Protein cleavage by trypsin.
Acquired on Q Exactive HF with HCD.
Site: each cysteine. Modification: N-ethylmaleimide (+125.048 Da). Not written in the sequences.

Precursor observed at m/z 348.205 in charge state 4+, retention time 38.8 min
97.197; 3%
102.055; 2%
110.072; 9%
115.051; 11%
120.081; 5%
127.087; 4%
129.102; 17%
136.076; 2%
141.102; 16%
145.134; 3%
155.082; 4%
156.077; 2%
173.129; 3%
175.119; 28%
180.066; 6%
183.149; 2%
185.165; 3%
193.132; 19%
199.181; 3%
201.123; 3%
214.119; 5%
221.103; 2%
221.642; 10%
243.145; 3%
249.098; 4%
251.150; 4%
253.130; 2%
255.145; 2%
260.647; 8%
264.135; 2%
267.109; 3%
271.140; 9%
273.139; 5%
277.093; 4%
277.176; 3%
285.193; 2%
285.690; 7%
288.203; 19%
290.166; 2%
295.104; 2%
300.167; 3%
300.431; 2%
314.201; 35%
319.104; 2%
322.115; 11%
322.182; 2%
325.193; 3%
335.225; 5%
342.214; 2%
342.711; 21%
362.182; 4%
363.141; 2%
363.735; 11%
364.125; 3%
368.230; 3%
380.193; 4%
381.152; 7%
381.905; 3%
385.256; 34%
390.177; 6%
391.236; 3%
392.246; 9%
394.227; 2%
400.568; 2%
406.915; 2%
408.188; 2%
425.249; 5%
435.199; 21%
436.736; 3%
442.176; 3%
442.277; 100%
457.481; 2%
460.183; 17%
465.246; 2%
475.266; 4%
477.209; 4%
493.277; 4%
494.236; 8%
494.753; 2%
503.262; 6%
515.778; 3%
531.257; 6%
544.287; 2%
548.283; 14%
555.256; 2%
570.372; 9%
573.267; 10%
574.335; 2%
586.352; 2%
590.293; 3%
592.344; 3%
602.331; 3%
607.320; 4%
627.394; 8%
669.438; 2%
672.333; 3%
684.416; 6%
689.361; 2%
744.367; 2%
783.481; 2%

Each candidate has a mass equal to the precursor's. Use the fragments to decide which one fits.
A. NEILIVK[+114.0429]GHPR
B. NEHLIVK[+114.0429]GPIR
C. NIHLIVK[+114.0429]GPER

NEHLIVK[+114.0429]GPIR, candidate B. b and y ions that find a matching peak: 1 for A, 13 for B and 1 for C.

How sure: 0.99
Peak assignments: imm E at 102.055, imm H at 110.072, internal-GP-CO at 127.087, internal-GP at 155.082, y1+ at 175.119, y3++ at 193.132, y4++ at 221.642, internal-EH-H2O at 249.098, internal-HL at 251.150, internal-EH at 267.109, y2+ at 288.203, internal-K[+114.0429]G at 300.167, internal-VK[+114.0429] at 342.214, y5++ at 342.711, internal-EHL-H2O at 362.182, b3-H2O+ at 363.141, b3-NH3+ at 364.125, y3-NH3+ at 368.230, internal-EHL at 380.193, b3+ at 381.152, y3+ at 385.256, y6++ at 392.246, y4-NH3+ at 425.249, y4+ at 442.277, b4-NH3+ at 477.209, internal-EHLI at 493.277, b4+ at 494.236, b5-NH3+ at 590.293, b5+ at 607.320, y5+ at 684.416, b6-NH3+ at 689.361, y6+ at 783.481